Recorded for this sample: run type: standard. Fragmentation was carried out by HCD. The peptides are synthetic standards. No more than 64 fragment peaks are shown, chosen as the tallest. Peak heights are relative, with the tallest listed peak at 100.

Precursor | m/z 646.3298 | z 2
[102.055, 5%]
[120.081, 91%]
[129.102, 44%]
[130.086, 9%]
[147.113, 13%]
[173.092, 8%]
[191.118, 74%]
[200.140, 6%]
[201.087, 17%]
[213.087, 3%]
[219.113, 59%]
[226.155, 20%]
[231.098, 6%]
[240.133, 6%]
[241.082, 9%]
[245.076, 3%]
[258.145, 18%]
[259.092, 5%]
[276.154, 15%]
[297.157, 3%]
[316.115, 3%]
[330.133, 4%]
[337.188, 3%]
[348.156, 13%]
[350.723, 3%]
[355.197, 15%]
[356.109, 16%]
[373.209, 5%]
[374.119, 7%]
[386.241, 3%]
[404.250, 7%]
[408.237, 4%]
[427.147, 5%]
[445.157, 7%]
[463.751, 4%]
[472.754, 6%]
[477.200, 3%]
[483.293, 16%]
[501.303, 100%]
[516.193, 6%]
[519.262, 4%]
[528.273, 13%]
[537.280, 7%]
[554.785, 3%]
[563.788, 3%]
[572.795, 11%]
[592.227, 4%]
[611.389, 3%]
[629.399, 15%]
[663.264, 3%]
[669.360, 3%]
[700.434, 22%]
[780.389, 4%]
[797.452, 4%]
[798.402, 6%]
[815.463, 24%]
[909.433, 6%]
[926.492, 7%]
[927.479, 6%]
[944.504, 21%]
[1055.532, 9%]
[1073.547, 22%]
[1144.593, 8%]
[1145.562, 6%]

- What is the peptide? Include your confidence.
  FAEEDAKPKEK - 99%

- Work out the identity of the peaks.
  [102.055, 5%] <immonium E>
[120.081, 91%] <immonium F>
[129.102, 44%] <y1-H2O+>
[130.086, 9%] <y1-NH3+>
[147.113, 13%] <y1+>
[173.092, 8%] <internal AE-CO>
[191.118, 74%] <a2+>
[200.140, 6%] <internal AK>
[201.087, 17%] <internal AE>
[213.087, 3%] <?>
[219.113, 59%] <b2+>
[226.155, 20%] <internal KP>
[231.098, 6%] <internal EE-CO>
[240.133, 6%] <?>
[241.082, 9%] <internal EE-H2O>
[245.076, 3%] <internal ED>
[258.145, 18%] <y2-H2O+>
[259.092, 5%] <internal EE>
[276.154, 15%] <y2+>
[297.157, 3%] <?>
[316.115, 3%] <internal EDA>
[330.133, 4%] <?>
[337.188, 3%] <internal PKE-H2O>
[348.156, 13%] <b3+>
[350.723, 3%] <y6++>
[355.197, 15%] <internal PKE>
[356.109, 16%] <internal EED-H2O>
[373.209, 5%] <?>
[374.119, 7%] <internal EED>
[386.241, 3%] <y3-H2O+>
[404.250, 7%] <y3+>
[408.237, 4%] <y7++>
[427.147, 5%] <?>
[445.157, 7%] <internal AEED>
[463.751, 4%] <y8-H2O++>
[472.754, 6%] <y8++>
[477.200, 3%] <b4+>
[483.293, 16%] <y4-H2O+>
[501.303, 100%] <y4+>
[516.193, 6%] <?>
[519.262, 4%] <?>
[528.273, 13%] <y9-H2O++>
[537.280, 7%] <y9++>
[554.785, 3%] <?>
[563.788, 3%] <y10-H2O++>
[572.795, 11%] <y10++>
[592.227, 4%] <b5+>
[611.389, 3%] <y5-H2O+>
[629.399, 15%] <y5+>
[663.264, 3%] <b6+>
[669.360, 3%] <?>
[700.434, 22%] <y6+>
[780.389, 4%] <?>
[797.452, 4%] <y7-H2O+>
[798.402, 6%] <?>
[815.463, 24%] <y7+>
[909.433, 6%] <?>
[926.492, 7%] <y8-H2O+>
[927.479, 6%] <y8-NH3+>
[944.504, 21%] <y8+>
[1055.532, 9%] <y9-H2O+>
[1073.547, 22%] <y9+>
[1144.593, 8%] <y10+>
[1145.562, 6%] <b10+>

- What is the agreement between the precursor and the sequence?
  We calculate m/z 646.3301, so the error is -0.4 ppm.

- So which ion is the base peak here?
  Ion y4+ is the peak at m/z 501.303: the last 4 residues (PKEK), charge 1+.

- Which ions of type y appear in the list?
  y1, y2, y3, y4, y5, y6, y7, y8, y9 and y10.

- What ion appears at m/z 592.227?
  The ion observed at m/z 592.227 is b5+. It represents the first 5 residues (FAEED), charge 1+.